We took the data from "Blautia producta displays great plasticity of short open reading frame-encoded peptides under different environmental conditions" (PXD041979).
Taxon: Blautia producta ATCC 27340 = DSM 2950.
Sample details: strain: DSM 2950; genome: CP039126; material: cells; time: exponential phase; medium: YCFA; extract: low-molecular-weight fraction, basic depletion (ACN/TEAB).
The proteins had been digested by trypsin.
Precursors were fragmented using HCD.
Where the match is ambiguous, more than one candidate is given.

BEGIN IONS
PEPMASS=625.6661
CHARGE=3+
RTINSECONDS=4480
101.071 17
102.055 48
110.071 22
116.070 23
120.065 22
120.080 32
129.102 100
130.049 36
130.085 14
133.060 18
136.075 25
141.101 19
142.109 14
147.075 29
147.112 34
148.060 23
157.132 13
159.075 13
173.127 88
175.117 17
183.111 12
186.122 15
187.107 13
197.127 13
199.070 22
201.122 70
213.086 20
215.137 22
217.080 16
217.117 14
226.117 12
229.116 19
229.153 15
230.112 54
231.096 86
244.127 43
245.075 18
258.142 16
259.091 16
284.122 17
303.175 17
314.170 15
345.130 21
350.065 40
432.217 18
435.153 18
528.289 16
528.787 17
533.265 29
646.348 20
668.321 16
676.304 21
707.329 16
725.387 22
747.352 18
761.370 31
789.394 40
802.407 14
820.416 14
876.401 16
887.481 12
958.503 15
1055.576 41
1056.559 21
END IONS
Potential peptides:
1. KDGYDKLPADALEAIQK (0.90)
Modified residues: none | Error: -1.1 ppm | Matched intensity: 29% | Backbone bonds with an ion: 6 of 16 | Taxon: Blautia producta | Neutral mass: 1873.976 Da
What each peak is: 147.11 [y1], 887.48 [y8], 958.50 [y9], 1055.58 [y10], 528.29 [y10²⁺], 244.13 [b2], 707.33 [b6], 820.42 [b7], 129.10 [y1-H2O], 130.09 [y1-NH3], 258.14 [y2-NH3], 226.12 [b2-H2O], 284.12 [b3-NH3], 802.41 [b7-H2O], 101.07 [Imm-Q], 102.06 [Imm-E], 136.08 [Imm-Y], 528.79 [y10²⁺+i]